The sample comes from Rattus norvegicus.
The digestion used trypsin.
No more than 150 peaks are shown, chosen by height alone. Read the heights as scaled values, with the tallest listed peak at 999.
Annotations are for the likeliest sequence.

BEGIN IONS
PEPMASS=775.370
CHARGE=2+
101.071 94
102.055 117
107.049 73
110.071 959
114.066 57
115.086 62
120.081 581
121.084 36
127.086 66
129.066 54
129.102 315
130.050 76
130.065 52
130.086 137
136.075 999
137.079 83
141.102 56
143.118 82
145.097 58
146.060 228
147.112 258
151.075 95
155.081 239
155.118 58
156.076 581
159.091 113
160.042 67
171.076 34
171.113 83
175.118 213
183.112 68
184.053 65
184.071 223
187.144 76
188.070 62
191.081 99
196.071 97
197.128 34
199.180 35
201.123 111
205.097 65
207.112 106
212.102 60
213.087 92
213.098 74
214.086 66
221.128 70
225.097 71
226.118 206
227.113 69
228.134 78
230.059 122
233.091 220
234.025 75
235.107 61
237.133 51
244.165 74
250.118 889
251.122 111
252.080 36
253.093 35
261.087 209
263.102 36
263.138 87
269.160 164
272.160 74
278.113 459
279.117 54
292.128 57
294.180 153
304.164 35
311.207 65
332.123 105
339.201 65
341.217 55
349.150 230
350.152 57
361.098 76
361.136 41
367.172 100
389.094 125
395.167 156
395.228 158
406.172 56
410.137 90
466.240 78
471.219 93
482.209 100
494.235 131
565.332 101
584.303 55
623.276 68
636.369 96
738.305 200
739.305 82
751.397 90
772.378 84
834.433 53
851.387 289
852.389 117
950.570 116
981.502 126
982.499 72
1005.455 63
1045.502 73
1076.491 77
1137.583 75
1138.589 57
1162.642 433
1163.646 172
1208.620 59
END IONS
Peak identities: 120.081 -> immonium F; 121.084 -> immonium F isotope; 129.102 -> y1-18; 130.086 -> y1-17; 136.075 -> immonium Y; 137.079 -> immonium Y isotope; 147.112 -> y1; 228.134 -> int AGV; 250.118 -> a2; 251.122 -> a2 isotope; 261.087 -> b2-17; 272.160 -> int GLT; 278.113 -> b2; 279.117 -> b2 isotope; 292.128 -> int YAG; 294.180 -> y2; 304.164 -> int GVF; 332.123 -> b3-17; 349.150 -> b3; 350.152 -> b3 isotope; 395.228 -> y3; 406.172 -> b4; 410.137 -> int FM[+15.9949]D; 565.332 -> y5; 636.369 -> y6; 751.397 -> y7; 834.433 -> y8-64; 981.502 -> y9-64; 982.499 -> y9-64 isotope; 1045.502 -> y9; 1208.620 -> y12-64
Call: NYAGVFM[+15.9949]DAGLTFK
Confidence: secure
Elemental formula: C71H104N16O21S; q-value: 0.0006; Species: Rattus norvegicus; Precursor neutral mass: 1548.725 Da